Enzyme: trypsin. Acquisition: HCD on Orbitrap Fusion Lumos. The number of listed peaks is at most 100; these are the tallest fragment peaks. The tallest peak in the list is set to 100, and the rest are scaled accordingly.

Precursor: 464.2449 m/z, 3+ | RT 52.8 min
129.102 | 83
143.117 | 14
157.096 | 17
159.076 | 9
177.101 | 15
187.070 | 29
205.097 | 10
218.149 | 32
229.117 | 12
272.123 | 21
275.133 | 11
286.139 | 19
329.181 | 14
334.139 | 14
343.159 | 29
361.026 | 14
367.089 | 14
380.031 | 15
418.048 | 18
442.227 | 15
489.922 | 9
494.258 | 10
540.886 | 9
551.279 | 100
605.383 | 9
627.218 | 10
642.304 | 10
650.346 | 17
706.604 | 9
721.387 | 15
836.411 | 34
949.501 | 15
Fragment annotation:
551.28: y5
129.10: a2
836.41: y8
218.15: y2
343.16: b4
187.07: DA internal
272.12: b3
286.14: VDA internal
650.35: y6
157.10: b2
949.50: y9
177.10: GF-CO internal
721.39: y7
442.23: b5
329.18: y3-H2O
334.14: GFE internal
229.12: ID internal
205.10: GF internal
494.26: y4
159.08: DA-CO internal
Best hit: GVDAVIDAVGFEAK
P(correct): 0.99
Other contenders: none in contention
Calculated monoisotopic mass: 1389.7140 Da
Matched intensity: 78%
Backbone bonds with an ion: 10 of 13
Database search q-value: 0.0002